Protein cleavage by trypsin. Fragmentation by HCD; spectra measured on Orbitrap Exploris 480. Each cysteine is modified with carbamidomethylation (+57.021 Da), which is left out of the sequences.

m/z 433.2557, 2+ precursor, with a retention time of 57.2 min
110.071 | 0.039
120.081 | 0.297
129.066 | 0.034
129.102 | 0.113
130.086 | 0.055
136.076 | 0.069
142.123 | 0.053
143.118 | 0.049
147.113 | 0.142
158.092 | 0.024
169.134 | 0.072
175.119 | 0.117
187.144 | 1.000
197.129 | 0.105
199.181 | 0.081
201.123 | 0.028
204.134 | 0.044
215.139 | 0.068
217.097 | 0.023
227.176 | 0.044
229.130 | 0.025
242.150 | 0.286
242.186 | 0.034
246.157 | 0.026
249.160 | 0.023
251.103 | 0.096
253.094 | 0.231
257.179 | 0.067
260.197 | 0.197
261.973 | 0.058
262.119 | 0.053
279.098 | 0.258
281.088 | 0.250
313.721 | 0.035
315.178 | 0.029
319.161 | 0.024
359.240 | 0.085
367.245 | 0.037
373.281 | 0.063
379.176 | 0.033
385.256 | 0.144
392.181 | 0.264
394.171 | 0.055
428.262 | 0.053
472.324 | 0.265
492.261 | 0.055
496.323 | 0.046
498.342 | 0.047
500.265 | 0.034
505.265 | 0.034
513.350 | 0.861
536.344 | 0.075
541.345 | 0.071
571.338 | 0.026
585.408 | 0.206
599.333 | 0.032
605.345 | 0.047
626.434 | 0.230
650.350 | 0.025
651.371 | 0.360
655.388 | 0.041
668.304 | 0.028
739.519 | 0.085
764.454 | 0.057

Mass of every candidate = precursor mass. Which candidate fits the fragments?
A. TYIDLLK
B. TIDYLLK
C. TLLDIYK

It is B, TIDYLLK.

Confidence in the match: 99%
What each peak is: [(129.102, "y1-H2O"), (130.086, "y1-NH3"), (136.076, "imm Y"), (147.113, "y1"), (187.144, "a2"), (197.129, "b2-H2O"), (215.139, "b2"), (242.186, "y2-H2O"), (260.197, "y2"), (373.281, "y3"), (392.181, "internal-IDY"), (505.265, "internal-IDYL"), (536.344, "y4"), (651.371, "y5"), (764.454, "y6")]